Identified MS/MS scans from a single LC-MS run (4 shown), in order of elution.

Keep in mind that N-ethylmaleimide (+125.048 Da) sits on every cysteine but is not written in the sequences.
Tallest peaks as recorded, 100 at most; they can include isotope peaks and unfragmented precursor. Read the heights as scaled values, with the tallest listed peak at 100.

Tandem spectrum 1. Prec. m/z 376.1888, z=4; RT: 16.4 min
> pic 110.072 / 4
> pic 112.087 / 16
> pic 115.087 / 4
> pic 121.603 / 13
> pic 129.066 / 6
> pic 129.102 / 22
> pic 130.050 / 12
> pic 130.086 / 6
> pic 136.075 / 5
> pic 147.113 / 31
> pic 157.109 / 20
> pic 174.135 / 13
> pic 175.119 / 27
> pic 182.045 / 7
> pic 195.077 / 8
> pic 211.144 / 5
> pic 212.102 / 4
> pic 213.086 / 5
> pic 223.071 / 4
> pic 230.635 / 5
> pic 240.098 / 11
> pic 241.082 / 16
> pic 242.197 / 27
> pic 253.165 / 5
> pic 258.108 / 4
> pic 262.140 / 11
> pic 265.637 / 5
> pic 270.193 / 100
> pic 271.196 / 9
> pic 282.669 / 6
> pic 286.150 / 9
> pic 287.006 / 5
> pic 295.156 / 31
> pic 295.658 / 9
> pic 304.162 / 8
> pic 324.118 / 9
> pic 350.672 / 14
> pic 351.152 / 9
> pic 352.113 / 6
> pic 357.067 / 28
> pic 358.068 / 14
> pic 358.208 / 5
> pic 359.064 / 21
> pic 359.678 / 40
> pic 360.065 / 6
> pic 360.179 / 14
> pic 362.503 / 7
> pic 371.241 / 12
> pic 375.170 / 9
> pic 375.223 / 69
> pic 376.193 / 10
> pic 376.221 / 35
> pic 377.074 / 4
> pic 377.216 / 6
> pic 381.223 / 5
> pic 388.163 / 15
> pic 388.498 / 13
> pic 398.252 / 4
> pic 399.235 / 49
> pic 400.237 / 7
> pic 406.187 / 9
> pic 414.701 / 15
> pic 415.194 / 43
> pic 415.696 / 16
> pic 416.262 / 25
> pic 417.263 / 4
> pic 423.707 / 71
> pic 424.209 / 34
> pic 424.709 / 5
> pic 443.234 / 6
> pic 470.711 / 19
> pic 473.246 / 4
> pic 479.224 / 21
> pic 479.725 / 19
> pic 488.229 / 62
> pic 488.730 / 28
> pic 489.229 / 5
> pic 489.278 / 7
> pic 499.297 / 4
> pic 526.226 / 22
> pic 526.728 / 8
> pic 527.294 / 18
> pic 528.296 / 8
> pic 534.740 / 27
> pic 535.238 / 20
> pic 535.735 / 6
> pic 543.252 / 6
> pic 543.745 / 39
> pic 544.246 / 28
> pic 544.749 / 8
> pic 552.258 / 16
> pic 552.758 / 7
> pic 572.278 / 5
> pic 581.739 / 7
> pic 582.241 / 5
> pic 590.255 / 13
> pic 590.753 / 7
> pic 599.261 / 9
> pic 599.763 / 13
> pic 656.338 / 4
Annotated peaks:
- 112.087: imm(R-NH3)
- 157.109: y1-H2O
- 175.119: y1
- 230.635: y3++
- 240.098: internal EQ-H2O
- 242.197: a2
- 253.165: b2-NH3
- 258.108: internal EQ
- 270.193: b2
- 271.196: b2 13C
- 286.150: y2-H2O
- 295.156: y4++
- 295.658: y4++ 13C
- 304.162: y2
- 350.672: y5-H2O++
- 359.678: y5++
- 360.179: y5++ 13C
- 371.241: a3
- 381.223: b3-H2O
- 399.235: b3
- 400.237: b3 13C
- 414.701: y6-H2O++
- 415.194: y6-NH3++
- 415.696: y6-NH3++ 13C
- 423.707: y6++
- 424.209: y6++ 13C
- 424.709: y6++ 13C2
- 443.234: y3-NH3
- 479.224: y7-H2O++
- 479.725: y7-H2O++ 13C
- 488.229: y7++
- 488.730: y7++ 13C
- 489.229: y7++ 13C2
- 499.297: a4
- 527.294: b4
- 528.296: b4 13C
- 543.252: y8-H2O++
- 543.745: y8-NH3++
- 544.246: y8-NH3++ 13C
- 544.749: y8-NH3++ 13C2
- 552.258: y8++
- 552.758: y8++ 13C
- 572.278: y4-NH3
- 656.338: b5
Candidate sequences: {"RLEQEQEERER": "confident"}
PTMs: none
Species: Drosophila melanogaster
Residues the ladder does not order: R1-L2

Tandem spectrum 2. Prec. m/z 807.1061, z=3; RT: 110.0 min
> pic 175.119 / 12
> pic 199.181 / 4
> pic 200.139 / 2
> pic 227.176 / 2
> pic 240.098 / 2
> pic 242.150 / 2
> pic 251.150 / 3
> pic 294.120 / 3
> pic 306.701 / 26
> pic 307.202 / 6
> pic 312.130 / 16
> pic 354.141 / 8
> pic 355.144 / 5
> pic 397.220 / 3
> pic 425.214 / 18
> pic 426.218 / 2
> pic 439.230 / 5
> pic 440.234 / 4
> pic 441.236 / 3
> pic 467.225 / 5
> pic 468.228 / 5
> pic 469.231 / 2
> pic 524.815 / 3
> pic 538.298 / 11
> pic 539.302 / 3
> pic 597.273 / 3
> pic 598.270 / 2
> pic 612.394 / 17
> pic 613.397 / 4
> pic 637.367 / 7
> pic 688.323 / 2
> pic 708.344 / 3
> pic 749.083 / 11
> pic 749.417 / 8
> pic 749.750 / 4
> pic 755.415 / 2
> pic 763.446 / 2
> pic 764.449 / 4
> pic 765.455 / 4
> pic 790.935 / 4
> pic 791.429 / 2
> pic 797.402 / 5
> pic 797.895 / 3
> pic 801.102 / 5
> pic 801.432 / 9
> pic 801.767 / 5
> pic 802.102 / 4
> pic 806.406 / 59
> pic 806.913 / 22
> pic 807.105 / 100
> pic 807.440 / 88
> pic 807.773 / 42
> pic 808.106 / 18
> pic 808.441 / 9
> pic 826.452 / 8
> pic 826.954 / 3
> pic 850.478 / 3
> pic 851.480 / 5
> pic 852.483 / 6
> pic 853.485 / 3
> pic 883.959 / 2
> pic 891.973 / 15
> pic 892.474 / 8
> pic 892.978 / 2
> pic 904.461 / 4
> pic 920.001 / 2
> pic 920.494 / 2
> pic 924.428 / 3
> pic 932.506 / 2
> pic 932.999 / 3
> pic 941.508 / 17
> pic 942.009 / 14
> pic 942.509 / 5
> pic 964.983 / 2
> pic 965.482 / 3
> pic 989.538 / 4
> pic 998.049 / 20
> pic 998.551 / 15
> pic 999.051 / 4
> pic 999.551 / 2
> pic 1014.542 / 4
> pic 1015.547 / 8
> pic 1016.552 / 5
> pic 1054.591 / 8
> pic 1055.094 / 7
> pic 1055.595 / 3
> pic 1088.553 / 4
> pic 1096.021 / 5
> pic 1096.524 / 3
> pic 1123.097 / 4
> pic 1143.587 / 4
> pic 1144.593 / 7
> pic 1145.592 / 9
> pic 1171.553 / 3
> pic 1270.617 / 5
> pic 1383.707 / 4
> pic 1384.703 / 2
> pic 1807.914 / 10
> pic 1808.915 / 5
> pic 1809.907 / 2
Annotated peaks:
- 175.119: y1
- 199.181: internal LI-CO
- 227.176: internal LI
- 251.150: internal HL
- 294.120: b3-H2O
- 306.701: y5++
- 307.202: y5++ 13C
- 312.130: b3
- 397.220: a4
- 425.214: b4
- 426.218: b4 13C
- 538.298: b5
- 539.302: b5 13C
- 612.394: y5
- 613.397: y5 13C
- 637.367: b6
- 749.083: y20+++
- 749.417: y20+++ 13C
- 749.750: y20+++ 13C2
- 755.415: y13++
- 790.935: y14++
- 801.102: precursor-H2O+++
- 801.432: precursor-NH3+++
- 801.767: precursor-NH3+++ 13C
- 802.102: precursor-NH3+++ 13C2
- 807.105: precursor+++
- 807.440: precursor+++ 13C
- 807.773: precursor+++ 13C2
- 808.106: precursor+++ 13C3
- 826.452: y15++
- 826.954: y15++ 13C
- 891.973: y16++
- 892.474: y16++ 13C
- 892.978: y16++ 13C2
- 904.461: b17++
- 932.506: y17-H2O++
- 941.508: y17++
- 942.009: y17++ 13C
- 942.509: y17++ 13C2
- 989.538: y18-NH3++
- 998.049: y18++
- 998.551: y18++ 13C
- 999.051: y18++ 13C2
- 999.551: y18++ 13C3
- 1054.591: y19++
- 1055.094: y19++ 13C
- 1055.595: y19++ 13C2
- 1123.097: b21++
- 1807.914: b17
- 1808.915: b17 13C
- 1809.907: b17 13C2
Candidate sequences: {"SSHLIVMAATNRPNSIDPALRR": "fairly confident"}
PTMs: none
Residues the ladder does not order: T10-D17, P18-R21

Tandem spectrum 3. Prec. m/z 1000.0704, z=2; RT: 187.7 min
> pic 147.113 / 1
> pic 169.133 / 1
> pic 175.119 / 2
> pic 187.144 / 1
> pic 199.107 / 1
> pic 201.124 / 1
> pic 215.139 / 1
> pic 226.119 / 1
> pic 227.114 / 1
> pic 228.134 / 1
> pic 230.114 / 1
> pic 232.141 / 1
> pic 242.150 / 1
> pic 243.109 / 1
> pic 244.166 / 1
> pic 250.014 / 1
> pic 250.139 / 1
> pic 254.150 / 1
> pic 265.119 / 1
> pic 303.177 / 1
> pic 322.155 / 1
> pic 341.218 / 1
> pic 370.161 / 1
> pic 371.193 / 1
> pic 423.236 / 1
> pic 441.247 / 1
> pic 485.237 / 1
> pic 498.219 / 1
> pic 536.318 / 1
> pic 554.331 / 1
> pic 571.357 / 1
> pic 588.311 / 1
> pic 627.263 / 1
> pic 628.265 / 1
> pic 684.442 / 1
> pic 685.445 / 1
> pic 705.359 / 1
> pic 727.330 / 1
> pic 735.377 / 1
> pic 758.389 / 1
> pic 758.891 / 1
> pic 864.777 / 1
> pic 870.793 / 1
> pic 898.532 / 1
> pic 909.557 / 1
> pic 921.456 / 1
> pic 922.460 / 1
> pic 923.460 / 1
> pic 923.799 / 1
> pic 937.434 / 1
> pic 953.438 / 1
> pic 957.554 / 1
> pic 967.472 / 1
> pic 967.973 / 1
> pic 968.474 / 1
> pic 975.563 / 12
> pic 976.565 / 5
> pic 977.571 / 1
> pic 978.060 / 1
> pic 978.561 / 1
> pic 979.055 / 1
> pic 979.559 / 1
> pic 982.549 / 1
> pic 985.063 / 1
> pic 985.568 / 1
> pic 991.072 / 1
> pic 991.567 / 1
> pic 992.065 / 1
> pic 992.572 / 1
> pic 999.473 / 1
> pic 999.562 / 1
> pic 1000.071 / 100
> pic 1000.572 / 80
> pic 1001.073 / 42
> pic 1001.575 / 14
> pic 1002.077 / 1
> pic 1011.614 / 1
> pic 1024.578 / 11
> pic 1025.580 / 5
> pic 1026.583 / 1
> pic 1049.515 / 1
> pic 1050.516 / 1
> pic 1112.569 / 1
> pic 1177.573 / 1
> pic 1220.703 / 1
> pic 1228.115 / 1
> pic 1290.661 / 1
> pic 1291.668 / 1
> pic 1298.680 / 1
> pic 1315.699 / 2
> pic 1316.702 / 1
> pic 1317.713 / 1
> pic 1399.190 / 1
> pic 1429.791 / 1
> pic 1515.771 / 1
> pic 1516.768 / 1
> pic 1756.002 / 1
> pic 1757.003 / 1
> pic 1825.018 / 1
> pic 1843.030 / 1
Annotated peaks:
- 175.119: y1
- 187.144: internal LT-CO
- 201.124: internal SL
- 215.139: internal LT
- 226.119: internal PQ
- 227.114: b2-NH3
- 441.247: b4-NH3
- 554.331: b5-NH3
- 571.357: b5
- 684.442: b6
- 685.445: b6 13C
- 909.557: b8
- 957.554: y9-H2O
- 975.563: y9
- 976.565: y9 13C
- 977.571: y9 13C2
- 991.072: precursor-H2O++
- 991.567: precursor-NH3++
- 992.065: precursor-NH3++ 13C
- 992.572: precursor-NH3++ 13C2
- 1000.071: precursor++
- 1000.572: precursor++ 13C
- 1001.073: precursor++ 13C2
- 1001.575: precursor++ 13C3
- 1024.578: b9
- 1025.580: b9 13C
- 1026.583: b9 13C2
- 1220.703: b11
- 1298.680: y12-NH3
- 1315.699: y12
- 1316.702: y12 13C
- 1317.713: y12 13C2
- 1756.002: y16
- 1757.003: y16 13C
- 1825.018: b17
Candidate sequences: {"SRLTIIPQDPVLFSGSLR": "fairly confident"}
PTMs: none
Species: Drosophila melanogaster
Residues the ladder does not order: S1-R2, L3-I5, P7-Q8, P10-V11, L12-L17
Another precursor seems to contribute: IEQNPQLQQWFGEVAGR, 2+, precursor 1000.50. Ions: y2 232.141, y3 303.177, b3 371.193, b4 485.237, y6 588.311, y7 735.377, y8 921.456, y9 1049.515, y10 1177.573, y11 1290.661, y13 1515.771

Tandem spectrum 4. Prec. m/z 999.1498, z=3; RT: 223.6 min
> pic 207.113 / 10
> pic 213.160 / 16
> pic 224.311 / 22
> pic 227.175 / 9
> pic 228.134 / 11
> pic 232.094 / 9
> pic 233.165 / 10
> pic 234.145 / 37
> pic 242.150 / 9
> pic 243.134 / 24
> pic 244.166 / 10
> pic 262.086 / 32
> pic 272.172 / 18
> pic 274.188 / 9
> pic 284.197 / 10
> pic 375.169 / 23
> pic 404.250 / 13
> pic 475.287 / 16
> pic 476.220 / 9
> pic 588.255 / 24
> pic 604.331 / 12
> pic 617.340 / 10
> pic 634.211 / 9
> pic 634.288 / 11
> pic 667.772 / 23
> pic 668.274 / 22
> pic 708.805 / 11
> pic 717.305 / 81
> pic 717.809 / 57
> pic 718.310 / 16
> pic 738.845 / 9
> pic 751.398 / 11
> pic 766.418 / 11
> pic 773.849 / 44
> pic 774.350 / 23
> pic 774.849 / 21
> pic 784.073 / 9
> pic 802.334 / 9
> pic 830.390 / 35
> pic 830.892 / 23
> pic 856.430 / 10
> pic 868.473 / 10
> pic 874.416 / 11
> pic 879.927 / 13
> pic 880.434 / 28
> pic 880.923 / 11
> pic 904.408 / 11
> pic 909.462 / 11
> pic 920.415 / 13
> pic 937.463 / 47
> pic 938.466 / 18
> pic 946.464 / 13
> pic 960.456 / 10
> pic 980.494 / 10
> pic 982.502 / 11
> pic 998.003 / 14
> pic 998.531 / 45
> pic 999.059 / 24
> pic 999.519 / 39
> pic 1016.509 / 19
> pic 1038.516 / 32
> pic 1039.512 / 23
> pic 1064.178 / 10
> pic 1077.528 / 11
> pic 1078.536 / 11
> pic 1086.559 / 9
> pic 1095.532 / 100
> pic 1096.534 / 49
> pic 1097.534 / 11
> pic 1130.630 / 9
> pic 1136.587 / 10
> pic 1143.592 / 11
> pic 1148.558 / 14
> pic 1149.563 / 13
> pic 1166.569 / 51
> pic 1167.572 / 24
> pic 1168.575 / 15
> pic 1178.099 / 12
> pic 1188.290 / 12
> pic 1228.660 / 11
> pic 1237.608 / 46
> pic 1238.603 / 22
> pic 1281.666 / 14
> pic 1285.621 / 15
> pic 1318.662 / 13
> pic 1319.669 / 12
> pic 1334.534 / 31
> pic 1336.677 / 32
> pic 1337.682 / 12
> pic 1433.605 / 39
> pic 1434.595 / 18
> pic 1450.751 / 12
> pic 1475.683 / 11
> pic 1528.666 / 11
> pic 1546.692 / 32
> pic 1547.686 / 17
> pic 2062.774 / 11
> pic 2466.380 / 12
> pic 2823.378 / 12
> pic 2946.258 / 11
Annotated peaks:
- 213.160: internal VL
- 227.175: internal LI
- 234.145: y2
- 242.150: internal VAA
- 262.086: b2
- 284.197: internal AVL
- 375.169: b3
- 404.250: y4
- 475.287: y5
- 476.220: b4
- 604.331: y6
- 634.288: b6
- 751.398: y7
- 880.434: y8
- 920.415: b9
- 937.463: y9
- 938.466: y9 13C
- 1038.516: y10
- 1039.512: y10 13C
- 1077.528: y11-H2O
- 1078.536: y11-H2O 13C
- 1095.532: y11
- 1096.534: y11 13C
- 1097.534: y11 13C2
- 1148.558: y12-H2O
- 1149.563: y12-H2O 13C
- 1166.569: y12
- 1167.572: y12 13C
- 1168.575: y12 13C2
- 1237.608: y13
- 1238.603: y13 13C
- 1318.662: y14-H2O
- 1319.669: y14-H2O 13C
- 1334.534: b12
- 1336.677: y14
- 1337.682: y14 13C
- 1433.605: b13
- 1528.666: b14-H2O
- 1546.692: b14
- 1547.686: b14 13C
Candidate sequences: {"NM(+15.99)ITGTSQADCAVLIVAAGTGEFEAGISK": "confident"}
PTMs: oxidation on M2
Residues the ladder does not order: N1-M2, G5-T6, S7-A9, D10-A12, G26-I27, S28-K29

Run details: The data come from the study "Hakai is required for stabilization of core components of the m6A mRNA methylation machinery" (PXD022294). The sample originates from Drosophila melanogaster. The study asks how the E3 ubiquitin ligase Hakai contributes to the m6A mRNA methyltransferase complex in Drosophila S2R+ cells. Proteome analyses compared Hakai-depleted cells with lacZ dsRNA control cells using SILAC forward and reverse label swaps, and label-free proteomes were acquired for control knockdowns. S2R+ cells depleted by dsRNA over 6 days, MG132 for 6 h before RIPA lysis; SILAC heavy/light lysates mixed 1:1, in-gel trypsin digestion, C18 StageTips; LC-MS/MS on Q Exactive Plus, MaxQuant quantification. Recorded for this sample: strain: S2R+; material: cells; genotype: control knockdown (lacZ dsRNA). The digestion used trypsin. Spectra were acquired by HCD fragmentation; the instrument was Q Exactive Plus.